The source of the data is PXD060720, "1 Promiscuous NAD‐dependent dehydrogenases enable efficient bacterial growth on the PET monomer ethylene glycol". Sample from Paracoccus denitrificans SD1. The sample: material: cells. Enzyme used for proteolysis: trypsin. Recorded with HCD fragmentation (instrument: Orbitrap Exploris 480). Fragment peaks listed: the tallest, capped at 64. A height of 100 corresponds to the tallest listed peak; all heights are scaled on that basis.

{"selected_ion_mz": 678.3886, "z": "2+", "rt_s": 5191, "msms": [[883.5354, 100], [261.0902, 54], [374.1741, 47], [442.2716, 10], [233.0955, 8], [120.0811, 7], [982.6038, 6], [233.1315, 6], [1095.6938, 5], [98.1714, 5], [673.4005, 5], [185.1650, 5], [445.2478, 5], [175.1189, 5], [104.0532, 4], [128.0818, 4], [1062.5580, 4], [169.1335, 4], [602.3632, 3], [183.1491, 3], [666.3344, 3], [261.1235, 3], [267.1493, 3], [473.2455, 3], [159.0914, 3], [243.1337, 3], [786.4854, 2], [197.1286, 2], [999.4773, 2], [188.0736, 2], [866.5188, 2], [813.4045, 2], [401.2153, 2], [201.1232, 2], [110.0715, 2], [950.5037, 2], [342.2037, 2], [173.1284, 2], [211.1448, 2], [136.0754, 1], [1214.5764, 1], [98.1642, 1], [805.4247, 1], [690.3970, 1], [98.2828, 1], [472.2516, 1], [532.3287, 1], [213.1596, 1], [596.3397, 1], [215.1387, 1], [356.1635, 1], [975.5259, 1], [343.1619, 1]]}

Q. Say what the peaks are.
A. imm M 104.0532 | int. VP-CO 169.1335 | y1 175.1189 | int. PL-CO 183.1491 | int. LV-CO 185.1650 | int. VP 197.1286 | int. PL 211.1448 | int. LV 213.1596 | int. EL-CO 215.1387 | a2 233.0955 | int. EL 243.1337 | b2 261.0902 | int. ELV 342.2037 | b3-H2O 356.1635 | b3 374.1741 | y8 2+ 442.2716 | a4 445.2478 | b4 473.2455 | int. PLASQV 596.3397 | y5 602.3632 | y6 673.4005 | y7 786.4854 | y8 883.5354 | y9 982.6038 | y10 1095.6938

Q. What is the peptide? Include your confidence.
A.
1. MELVPLASQVLR: 99%

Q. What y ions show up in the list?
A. y1, y5, y6, y7, y8, y9 and y10.

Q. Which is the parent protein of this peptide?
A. Ppx/GppA phosphatase (Pden_1303, A1B1L4), residues 282 to 293.

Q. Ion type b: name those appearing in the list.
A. b2, b3 and b4.